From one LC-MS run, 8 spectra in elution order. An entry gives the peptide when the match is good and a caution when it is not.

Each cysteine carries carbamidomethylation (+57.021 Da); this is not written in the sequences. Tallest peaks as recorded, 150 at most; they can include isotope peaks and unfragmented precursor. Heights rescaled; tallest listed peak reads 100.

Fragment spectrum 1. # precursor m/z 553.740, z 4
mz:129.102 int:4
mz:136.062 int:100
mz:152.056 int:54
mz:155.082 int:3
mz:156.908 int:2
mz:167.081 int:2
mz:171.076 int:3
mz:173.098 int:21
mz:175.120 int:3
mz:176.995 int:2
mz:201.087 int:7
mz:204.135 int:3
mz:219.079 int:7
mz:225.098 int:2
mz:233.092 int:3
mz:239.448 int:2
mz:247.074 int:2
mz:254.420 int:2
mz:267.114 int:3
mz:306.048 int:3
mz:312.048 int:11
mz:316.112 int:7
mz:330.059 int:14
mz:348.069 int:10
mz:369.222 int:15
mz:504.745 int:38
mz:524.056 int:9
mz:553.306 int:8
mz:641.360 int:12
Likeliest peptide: AEDMYSAQSHQAAT[Phospho]PPKDGK (prob. 40%) / AEDMY[Phospho]SAQSHQAATPPKDGK (prob. 5%) / AEDMYS[Phospho]AQSHQAATPPKDGK (prob. 5%) / AEDMYSAQS[Phospho]HQAATPPKDGK (prob. 5%) / something else (prob. 45%)
Peaks accounted for (top candidate): y1-H2O (129.102); b2 (201.087); y2 (204.135); b3 (316.112); y6 (641.360)

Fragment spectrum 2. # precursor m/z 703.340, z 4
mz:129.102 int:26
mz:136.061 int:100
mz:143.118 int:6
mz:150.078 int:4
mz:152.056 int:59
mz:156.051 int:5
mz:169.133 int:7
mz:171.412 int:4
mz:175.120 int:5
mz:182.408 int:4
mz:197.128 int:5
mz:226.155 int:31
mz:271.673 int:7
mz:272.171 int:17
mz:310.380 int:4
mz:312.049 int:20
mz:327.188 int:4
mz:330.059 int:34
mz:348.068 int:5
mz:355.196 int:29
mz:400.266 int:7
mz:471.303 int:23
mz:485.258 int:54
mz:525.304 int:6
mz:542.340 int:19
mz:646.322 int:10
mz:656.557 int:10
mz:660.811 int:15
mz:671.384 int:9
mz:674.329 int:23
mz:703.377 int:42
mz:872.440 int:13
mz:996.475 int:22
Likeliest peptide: VAPKEPVEETDRPS[Phospho]PEPSNEAAKPR (prob. 75%) / VAPKEPVEET[Phospho]DRPSPEPSNEAAKPR (prob. 15%)
Peaks accounted for (top candidate): a2 (143.118); y1 (175.120); y5(2+) (271.673); y2 (272.171); y6-H2O(2+) (327.188); PKE internal (355.196); y3 (400.266); y4 (471.303); y9(2+) (485.258); b5 (525.304); y5 (542.340); y23(4+) (660.811); y6 (671.384); b16-H3PO4(2+) (872.440); y18-H3PO4(2+) (996.475)

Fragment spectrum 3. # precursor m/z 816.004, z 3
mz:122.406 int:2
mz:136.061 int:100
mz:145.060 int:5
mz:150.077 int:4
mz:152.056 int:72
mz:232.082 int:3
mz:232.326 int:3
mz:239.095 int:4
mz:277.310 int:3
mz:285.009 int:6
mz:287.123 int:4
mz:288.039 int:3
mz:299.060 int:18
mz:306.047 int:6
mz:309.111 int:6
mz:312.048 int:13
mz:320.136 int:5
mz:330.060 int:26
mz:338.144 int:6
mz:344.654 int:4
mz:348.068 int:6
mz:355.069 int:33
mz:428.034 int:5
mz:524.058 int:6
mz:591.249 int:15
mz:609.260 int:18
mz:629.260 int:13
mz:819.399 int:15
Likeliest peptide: HEAPSSPISGQPCGDDQNAS[Phospho]PSK (prob. 45%) / HEAPSSPISGQPCGDDQNASPS[Phospho]K (prob. 15%) / something else (prob. 40%)
Peaks accounted for (top candidate): b3-H2O (320.136); b3 (338.144); b7-H2O(2+) (344.654); b6-H2O (591.249); b6 (609.260); y12-H3PO4(2+) (629.260); b8 (819.399)

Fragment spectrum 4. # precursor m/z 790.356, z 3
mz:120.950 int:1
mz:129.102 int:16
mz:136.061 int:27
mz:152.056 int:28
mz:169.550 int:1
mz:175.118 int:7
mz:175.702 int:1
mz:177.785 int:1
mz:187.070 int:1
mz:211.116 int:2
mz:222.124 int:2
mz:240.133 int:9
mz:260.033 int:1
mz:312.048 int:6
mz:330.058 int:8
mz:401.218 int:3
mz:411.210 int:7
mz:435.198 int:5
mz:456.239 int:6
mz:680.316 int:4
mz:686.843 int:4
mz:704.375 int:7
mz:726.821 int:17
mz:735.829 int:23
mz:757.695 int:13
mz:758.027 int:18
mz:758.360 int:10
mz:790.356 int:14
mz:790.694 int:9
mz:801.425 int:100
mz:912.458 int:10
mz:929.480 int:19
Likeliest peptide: ARNS[Phospho]GTQSDGEEKQPGLVMER (prob. 60%) / ARNSGTQS[Phospho]DGEEKQPGLVMER (prob. 15%) / ARNSGT[Phospho]QSDGEEKQPGLVMER (prob. 10%)
Peaks accounted for (top candidate): y1 (175.118); GE internal (187.070); b2-NH3 (211.116); y7(2+) (401.218); b4-H3PO4 (411.210); y3 (435.198); y8-H2O(2+) (456.239); y12(2+) (686.843); y6 (704.375); b14-H3PO4(2+) (735.829); p-H3PO4(3+) (757.695); p-H3PO4(3+)+i (758.027); p-H3PO4(3+)+2i (758.360); p(3+) (790.356); p(3+)+i (790.694); y7 (801.425); y8-NH3 (912.458); y8 (929.480)

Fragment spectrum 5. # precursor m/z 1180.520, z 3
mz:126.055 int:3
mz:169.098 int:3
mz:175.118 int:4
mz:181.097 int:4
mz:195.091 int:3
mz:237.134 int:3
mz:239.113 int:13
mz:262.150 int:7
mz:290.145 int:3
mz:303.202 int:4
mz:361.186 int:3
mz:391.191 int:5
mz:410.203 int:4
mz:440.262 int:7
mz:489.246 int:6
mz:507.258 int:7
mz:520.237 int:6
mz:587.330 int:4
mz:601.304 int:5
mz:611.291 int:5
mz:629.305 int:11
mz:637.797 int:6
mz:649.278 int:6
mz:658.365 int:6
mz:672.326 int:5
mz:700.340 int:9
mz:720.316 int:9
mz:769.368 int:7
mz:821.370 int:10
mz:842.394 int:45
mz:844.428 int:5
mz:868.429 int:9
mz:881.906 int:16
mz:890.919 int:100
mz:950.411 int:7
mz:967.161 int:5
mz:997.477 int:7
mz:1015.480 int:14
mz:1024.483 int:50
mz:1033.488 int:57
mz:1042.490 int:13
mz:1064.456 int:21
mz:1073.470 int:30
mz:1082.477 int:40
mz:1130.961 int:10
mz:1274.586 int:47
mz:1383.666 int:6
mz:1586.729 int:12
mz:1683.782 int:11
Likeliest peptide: APVSSTES[Phospho]VIQSNTPT[Phospho]PPPSQPLNETAEEESR (prob. 25%) / APVS[Phospho]STESVIQSNTPT[Phospho]PPPSQPLNETAEEESR (prob. 15%) / APVSSTES[Phospho]VIQSNT[Phospho]PTPPPSQPLNETAEEESR (prob. 10%) / APVSS[Phospho]TESVIQSNTPT[Phospho]PPPSQPLNETAEEESR (prob. 10%) / something else (prob. 40%)
Peaks accounted for (top candidate): b2 (169.098); y1 (175.118); y2 (262.150); y3 (391.191); PPSQ internal (410.203); PPPSQ internal (507.258); y4 (520.237); y11(2+) (637.797); y5 (649.278); b7 (672.326); y6 (720.316); y7 (821.370); y15(2+) (842.394); y16-H2O(2+) (881.906); y16(2+) (890.919); y8 (950.411); y9 (1064.456); y11 (1274.586); b14-H3PO4 (1383.666); y14 (1586.729); y15 (1683.782)

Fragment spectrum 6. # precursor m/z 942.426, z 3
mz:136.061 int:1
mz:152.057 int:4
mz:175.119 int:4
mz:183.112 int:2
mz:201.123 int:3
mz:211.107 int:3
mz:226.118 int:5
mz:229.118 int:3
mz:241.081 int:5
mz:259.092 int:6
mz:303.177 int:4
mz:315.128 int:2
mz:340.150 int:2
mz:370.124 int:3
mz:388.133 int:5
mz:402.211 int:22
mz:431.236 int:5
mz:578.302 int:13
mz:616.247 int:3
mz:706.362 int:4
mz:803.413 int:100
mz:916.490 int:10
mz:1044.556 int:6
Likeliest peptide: EVEEELATSGGQS[Phospho]PTGEQIPQFQQR (prob. 60%) / EVEEELATS[Phospho]GGQSPTGEQIPQFQQR (prob. 10%) / EVEEELATSGGQSPT[Phospho]GEQIPQFQQR (prob. 10%) / EVEEELAT[Phospho]SGGQSPTGEQIPQFQQR (prob. 5%)
Peaks accounted for (top candidate): y1 (175.119); a2 (201.123); b2-H2O (211.107); PQ internal (226.118); b2 (229.118); EE-H2O internal (241.081); EE internal (259.092); y2 (303.177); GEQ internal (315.128); b3-H2O (340.150); EEE-H2O internal (370.124); EEE internal (388.133); y6(2+) (402.211); y3 (431.236); y4 (578.302); b5 (616.247); y5 (706.362); y6 (803.413); y7 (916.490); y8 (1044.556)

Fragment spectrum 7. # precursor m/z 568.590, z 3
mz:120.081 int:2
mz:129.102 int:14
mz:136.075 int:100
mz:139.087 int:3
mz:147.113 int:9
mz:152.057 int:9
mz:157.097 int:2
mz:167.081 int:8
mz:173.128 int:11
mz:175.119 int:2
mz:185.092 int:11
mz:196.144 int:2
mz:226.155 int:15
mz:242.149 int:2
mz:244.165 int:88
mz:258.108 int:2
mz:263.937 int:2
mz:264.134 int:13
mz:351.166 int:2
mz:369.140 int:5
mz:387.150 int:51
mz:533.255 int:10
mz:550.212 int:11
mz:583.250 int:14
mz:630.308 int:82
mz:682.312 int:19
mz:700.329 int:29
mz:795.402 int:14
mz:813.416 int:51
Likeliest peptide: S[Phospho]PPSYSVLYPSSDPK (prob. 75%) / SPPSYS[Phospho]VLYPSSDPK (prob. 10%) / SPPS[Phospho]YSVLYPSSDPK (prob. 10%)
Peaks accounted for (top candidate): y1-H2O (129.102); imm. Y (136.075); y1 (147.113); PS-CO internal (157.097); b2-H3PO4 (167.081); PS internal (185.092); y2-H2O (226.155); y2 (244.165); b3-H3PO4 (264.134); b4-H3PO4 (351.166); PSSD internal (387.150); y5 (533.255); y6 (630.308); b7-H3PO4 (700.329); b8-H3PO4 (813.416)

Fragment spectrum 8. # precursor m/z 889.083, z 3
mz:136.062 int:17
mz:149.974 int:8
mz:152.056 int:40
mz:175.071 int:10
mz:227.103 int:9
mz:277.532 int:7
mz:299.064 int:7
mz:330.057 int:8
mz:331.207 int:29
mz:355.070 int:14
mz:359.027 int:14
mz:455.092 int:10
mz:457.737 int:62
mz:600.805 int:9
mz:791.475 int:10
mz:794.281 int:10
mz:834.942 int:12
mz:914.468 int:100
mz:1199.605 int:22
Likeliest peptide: SSSS[Phospho]PELQTLQDILGDPGDKADVGR (prob. 40%) / SSS[Phospho]SPELQTLQDILGDPGDKADVGR (prob. 10%) / something else (prob. 50%)
Peaks accounted for (top candidate): b2 (175.071); PE internal (227.103); y3 (331.207); y9(2+) (457.737); y16(2+) (834.942); y9 (914.468); y12 (1199.605)

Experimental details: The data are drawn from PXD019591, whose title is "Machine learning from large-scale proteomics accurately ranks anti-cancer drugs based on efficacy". Taxonomy: Homo sapiens. Experimental condition: material: cancer cell line. Peptides were generated by digestion with trypsin. Tandem mass spectra were obtained on Q Exactive Plus.